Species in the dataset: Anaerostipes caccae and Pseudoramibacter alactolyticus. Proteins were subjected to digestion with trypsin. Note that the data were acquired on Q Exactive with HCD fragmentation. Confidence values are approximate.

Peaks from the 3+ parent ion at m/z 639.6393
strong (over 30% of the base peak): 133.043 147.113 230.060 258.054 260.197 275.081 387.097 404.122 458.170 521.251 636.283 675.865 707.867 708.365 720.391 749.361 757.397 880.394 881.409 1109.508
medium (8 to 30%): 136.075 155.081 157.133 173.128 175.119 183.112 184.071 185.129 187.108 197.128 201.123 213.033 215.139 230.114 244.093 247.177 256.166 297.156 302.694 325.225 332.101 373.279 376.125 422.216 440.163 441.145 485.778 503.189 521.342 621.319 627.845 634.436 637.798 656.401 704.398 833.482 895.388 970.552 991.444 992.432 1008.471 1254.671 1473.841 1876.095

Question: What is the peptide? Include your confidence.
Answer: C[+57.0215]NEVC[+57.0215]GGGLHIAEM[+15.9949]ILK
Certainty: high

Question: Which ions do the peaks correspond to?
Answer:
b3 404.122
b2 275.081
a1 133.043
y1 147.113
y2 260.197
b2-NH3 258.054
b3-NH3 387.097
y13++ isotope 708.365
y13-CH4SO++ 675.865
y13++ 707.867
y14++ 757.397
y6 720.391
y7 833.482
y12++ 627.845
y8++ 485.778
y8 970.552
b4 503.189
y12 1254.671
int. C[+57.0215]GGG 332.101
y6-CH4SO 656.401
a3 376.125
y3 373.279

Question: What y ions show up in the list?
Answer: y1, y2, y3, y6, y7, y8, y12, y13 and y14.

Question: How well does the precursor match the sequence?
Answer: The computed m/z is 639.6391; the error is therefore +0.3 ppm.